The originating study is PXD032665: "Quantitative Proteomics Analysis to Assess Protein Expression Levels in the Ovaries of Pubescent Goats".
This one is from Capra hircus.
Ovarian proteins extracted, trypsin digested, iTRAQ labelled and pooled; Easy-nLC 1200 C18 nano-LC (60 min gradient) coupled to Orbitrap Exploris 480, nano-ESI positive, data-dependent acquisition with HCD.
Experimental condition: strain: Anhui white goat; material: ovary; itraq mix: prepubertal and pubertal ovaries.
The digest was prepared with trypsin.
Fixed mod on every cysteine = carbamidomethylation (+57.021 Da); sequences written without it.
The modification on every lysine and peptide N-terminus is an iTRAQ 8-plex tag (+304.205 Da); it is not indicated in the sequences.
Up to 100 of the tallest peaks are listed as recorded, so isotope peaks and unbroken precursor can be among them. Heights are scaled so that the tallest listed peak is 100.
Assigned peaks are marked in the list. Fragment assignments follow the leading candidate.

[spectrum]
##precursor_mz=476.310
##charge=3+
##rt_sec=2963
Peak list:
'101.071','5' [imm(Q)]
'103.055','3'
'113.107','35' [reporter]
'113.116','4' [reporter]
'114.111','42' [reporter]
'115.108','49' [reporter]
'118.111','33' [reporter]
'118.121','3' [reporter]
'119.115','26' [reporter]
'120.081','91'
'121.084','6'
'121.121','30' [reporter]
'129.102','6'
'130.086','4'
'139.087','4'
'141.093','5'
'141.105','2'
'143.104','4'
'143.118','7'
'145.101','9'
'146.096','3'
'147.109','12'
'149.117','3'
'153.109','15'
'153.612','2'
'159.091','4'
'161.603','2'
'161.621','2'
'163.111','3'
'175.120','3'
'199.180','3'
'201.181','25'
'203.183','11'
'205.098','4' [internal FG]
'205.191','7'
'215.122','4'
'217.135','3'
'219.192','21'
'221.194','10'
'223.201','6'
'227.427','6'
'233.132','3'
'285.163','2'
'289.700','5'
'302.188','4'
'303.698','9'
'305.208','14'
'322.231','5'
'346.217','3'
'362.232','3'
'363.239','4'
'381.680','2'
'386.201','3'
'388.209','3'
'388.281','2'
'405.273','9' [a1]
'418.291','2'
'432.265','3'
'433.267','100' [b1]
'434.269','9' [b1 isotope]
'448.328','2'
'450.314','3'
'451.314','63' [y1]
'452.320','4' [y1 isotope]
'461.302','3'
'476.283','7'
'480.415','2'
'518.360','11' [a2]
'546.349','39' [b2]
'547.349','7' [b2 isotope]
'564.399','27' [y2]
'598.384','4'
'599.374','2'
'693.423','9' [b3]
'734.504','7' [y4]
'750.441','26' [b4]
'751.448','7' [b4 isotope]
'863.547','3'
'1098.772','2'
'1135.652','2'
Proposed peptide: QIFGILK (0.95)
Chemical formula: C54[13C]14H115N15[15N]2O15; Calculated monoisotopic mass: 1425.9169 Da; Explained intensity: 59%; Backbone bonds with an ion: 6 of 6; Precursor neutral mass: 1425.908 Da